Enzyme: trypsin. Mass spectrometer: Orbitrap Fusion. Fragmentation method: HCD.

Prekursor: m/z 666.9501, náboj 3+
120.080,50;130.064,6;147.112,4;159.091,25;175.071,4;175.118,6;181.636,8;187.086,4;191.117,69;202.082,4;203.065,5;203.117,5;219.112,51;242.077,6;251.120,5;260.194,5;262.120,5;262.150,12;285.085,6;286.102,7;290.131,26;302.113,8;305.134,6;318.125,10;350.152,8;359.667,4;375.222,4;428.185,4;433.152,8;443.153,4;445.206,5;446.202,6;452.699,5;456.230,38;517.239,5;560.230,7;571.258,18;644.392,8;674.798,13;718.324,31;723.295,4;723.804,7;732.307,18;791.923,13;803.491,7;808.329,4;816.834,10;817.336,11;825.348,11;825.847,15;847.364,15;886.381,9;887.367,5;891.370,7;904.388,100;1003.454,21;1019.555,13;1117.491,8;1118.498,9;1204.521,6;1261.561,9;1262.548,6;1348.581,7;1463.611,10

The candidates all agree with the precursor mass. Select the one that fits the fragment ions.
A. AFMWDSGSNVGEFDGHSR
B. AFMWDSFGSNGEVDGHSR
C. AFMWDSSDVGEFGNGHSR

Result: A, AFMWDSGSNVGEFDGHSR.

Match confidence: 0.99
Peaks accounted for:
ion	m/z
F immonium	120.080
W immonium	159.091
internal DS-CO	175.071
y1	175.118
a2	191.117
internal SN	202.082
internal DS	203.065
b2	219.112
y2	262.150
internal MW-CO	290.131
internal WD	302.113
internal MW	318.125
b3	350.152
y6²⁺	359.667
internal MWD	433.152
y8²⁺	452.699
y4	456.230
y5	571.258
y13²⁺	674.798
y6	718.324
y14²⁺	732.307
y15-NH3²⁺	816.834
y15-NH3²⁺ M+1	817.336
y15²⁺	825.348
y15²⁺ M+1	825.847
y7	847.364
y8-H2O	886.381
y8-NH3	887.367
y8	904.388
y9	1003.454
y10	1117.491
y10 M+1	1118.498
y11	1204.521
y12	1261.561
y13	1348.581
y14	1463.611